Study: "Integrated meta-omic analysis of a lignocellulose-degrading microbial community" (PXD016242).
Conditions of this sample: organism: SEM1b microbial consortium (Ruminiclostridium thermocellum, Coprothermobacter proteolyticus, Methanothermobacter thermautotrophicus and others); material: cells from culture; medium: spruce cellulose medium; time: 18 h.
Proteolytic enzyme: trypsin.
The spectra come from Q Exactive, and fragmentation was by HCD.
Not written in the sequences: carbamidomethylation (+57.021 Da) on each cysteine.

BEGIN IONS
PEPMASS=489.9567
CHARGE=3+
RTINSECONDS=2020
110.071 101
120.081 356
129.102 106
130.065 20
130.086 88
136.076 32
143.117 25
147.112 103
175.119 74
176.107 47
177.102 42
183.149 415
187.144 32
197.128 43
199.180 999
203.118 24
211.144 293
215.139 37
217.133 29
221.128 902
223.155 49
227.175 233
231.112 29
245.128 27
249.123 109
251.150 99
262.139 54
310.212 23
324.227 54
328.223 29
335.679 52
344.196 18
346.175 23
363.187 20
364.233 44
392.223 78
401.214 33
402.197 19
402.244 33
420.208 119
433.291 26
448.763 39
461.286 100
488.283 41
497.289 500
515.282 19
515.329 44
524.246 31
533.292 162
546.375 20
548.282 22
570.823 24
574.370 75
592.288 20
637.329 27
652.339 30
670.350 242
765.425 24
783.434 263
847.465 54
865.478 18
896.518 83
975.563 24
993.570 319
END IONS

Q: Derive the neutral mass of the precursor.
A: Mass (neutral) 1466.848 Da, computed as (m/z − 1.00728) × 3.

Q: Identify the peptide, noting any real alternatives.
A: LITFPIIHLGTDK
Estimated confidence: 99%

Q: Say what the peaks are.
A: 110.071 Imm-H; 120.081 Imm-F; 129.102 y1-H2O; 130.086 y1-NH3; 147.112 y1; 183.149 int(PI-CO); 187.144 int(IT-CO); 197.128 int(IT-H2O); 199.180 a2; 211.144 int(PI); 215.139 int(IT); 217.133 int(FP-CO); 221.128 int(TF-CO); 223.155 int(IH-CO); 227.175 b2; 231.112 int(TF-H2O); 245.128 int(FP); 249.123 int(TF); 251.150 int(IH); 262.139 y2; 310.212 b3-H2O; 324.227 int(PII); 328.223 b3; 335.679 y6++; 346.175 int(TFP); 363.187 y3; 364.233 int(IIH); 392.223 y7++; 402.197 y4-H2O; 420.208 y4; 448.763 y8++; 461.286 int(PIIH); 488.283 y9-H2O++; 497.289 y9++; 515.282 y5-H2O; 533.292 y5; 570.823 y10++; 574.370 int(PIIHL); 652.339 y6-H2O; 670.350 y6; 765.425 y7-H2O; 783.434 y7; 896.518 y8; 975.563 y9-H2O; 993.570 y9

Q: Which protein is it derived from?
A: NAD(FAD)-utilizing dehydrogenase (COPRO5265_0654, B5Y8A6, Coprothermobacter proteolyticus), residues 136 to 148.

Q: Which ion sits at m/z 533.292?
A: The peak at m/z 533.292 comes from y5, that is, the last 5 residues (LGTDK), charge 1+.